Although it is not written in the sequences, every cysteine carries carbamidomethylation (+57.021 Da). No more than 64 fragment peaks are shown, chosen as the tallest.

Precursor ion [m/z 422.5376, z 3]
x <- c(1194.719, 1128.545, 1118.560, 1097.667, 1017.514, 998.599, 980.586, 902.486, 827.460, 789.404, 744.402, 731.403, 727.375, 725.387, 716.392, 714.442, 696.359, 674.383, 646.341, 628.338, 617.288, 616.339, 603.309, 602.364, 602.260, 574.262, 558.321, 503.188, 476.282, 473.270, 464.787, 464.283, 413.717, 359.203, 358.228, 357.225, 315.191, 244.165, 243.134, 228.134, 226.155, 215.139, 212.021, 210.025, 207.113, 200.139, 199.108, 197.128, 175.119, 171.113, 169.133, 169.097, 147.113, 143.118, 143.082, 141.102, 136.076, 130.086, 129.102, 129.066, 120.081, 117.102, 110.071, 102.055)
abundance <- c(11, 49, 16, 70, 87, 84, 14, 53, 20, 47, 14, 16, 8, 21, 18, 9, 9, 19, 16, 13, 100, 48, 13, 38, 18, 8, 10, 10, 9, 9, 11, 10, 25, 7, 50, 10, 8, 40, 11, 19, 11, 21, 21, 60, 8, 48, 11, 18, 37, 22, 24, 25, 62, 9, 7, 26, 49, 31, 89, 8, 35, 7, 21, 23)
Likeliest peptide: M[+15.9949]TDLCRPTQK
Match confidence: 99%
Formula: C50H88N16O18S2
Calculated monoisotopic mass: 1264.5904 Da
Share of listed intensity explained: 25%
Cleavages seen: 7 of 9
Precursor neutral mass: 1264.591 Da
Ion assignments: 147.113 [y1 +K], 473.270 [y4 +PTQ], 315.191 [y5++ +R], 789.404 [y6 +C], 902.486 [y7 +L], 1017.514 [y8 +D], 1118.560 [y9 +T], 129.102 [y1-H2O], 130.086 [y1-NH3], 228.134 [y4-H2O++]

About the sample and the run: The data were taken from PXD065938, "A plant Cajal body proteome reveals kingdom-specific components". This one is from Nicotiana benthamiana. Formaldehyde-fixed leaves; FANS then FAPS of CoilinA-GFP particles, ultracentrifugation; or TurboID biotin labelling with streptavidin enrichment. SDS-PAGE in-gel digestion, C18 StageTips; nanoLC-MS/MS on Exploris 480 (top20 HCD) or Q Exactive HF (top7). Conditions of this sample: material: leaf nuclear fractions and isolated Cajal bodies; extract: fluorescence-activated sorted nuclei and particles, crosslink reversed; method: label-free, Orbitrap Exploris 480, top20 HCD; pooled peak list. Digested with trypsin. Fragments with a clear isotope pattern were recalculated as singly charged ions.